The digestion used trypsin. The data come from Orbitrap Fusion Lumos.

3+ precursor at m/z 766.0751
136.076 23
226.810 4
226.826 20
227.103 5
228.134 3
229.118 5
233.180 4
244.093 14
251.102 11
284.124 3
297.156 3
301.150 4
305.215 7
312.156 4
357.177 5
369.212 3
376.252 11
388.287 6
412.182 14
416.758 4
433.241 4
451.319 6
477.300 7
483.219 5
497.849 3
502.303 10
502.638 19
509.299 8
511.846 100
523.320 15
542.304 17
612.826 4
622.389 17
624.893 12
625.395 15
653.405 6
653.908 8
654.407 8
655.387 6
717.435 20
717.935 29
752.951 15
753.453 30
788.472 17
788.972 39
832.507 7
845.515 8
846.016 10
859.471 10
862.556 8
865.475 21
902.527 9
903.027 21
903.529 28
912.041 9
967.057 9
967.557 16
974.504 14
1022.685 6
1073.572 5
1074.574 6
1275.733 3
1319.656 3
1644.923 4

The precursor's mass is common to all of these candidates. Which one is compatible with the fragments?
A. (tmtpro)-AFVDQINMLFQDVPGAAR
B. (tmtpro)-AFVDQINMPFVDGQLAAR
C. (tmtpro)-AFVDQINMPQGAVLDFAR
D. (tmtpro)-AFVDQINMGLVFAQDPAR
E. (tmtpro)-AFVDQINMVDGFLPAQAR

E. Matched b and y ion counts: 5 for A, 5 for B, 5 for C, 5 for D and 9 for E.

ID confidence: 0.99
Fragment ions:
m/z 305.215: whole tag
m/z 376.252: b(1)
m/z 523.320: b(2)
m/z 542.304: y(5)
m/z 622.389: b(3)
m/z 655.387: y(6)
m/z 859.471: y(8)
m/z 865.475: b(5)
m/z 974.504: y(9)
m/z 1073.572: y(10)
m/z 1074.574: y(10) isotope